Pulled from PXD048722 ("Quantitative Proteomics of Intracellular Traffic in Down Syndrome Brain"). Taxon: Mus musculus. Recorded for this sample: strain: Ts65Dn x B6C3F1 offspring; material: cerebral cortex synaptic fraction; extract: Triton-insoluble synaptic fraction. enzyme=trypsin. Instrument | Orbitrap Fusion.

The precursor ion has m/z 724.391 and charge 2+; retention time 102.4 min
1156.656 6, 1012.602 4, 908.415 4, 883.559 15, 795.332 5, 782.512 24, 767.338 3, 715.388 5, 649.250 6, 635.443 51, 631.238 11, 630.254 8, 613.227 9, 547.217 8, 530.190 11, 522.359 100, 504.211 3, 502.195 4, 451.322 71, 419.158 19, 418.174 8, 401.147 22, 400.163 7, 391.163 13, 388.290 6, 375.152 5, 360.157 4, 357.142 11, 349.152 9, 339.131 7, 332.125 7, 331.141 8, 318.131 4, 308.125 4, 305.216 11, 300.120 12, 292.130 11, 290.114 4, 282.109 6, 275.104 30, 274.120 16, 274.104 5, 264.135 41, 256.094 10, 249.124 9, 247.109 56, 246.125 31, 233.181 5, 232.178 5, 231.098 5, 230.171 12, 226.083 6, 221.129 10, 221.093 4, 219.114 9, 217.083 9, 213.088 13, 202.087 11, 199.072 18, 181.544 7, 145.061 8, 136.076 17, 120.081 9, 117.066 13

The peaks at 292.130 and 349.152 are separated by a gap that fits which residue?
The gap equals 57.022 and corresponds to glycine (G), which has a residue mass of 57.021.

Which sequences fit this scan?
QYGSETFLAK(+304.21)
Confidence in the match: very high

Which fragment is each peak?
y1 = 451.322 | y2 = 522.359 | y3 = 635.443 | y4 = 782.512 | y5 = 883.559 | y6 = 1012.602 | y8 = 1156.656 | b2 = 292.130 | b3 = 349.152 | b2-H2O = 274.120 | b2-NH3 = 275.104 | b3-H2O = 331.141 | b3-NH3 = 332.125 | b4-H2O = 418.174 | b4-NH3 = 419.158 | b5-H2O = 547.217 | b6-NH3 = 649.250 | b7-H2O = 795.332 | b8-H2O = 908.415 | a2 = 264.135 | prec-H2O^2+ = 715.388 | internal GS-CO = 117.066 | internal GS = 145.061 | internal SE-H2O = 199.072 | internal ET-H2O = 213.088 | internal SE = 217.083 | internal YG = 221.093 | internal TF-CO = 221.129 | internal ET = 231.098 | internal TF = 249.124 | internal GSE-H2O = 256.094 | internal GSE = 274.104 | internal YGS-H2O = 290.114 | internal SET-H2O = 300.120 | internal YGS = 308.125 | internal SET = 318.131 | internal GSET = 375.152 | Imm-F = 120.081 | Imm-Y = 136.076 | intact tag = 305.216

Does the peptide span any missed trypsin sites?
Count: 0.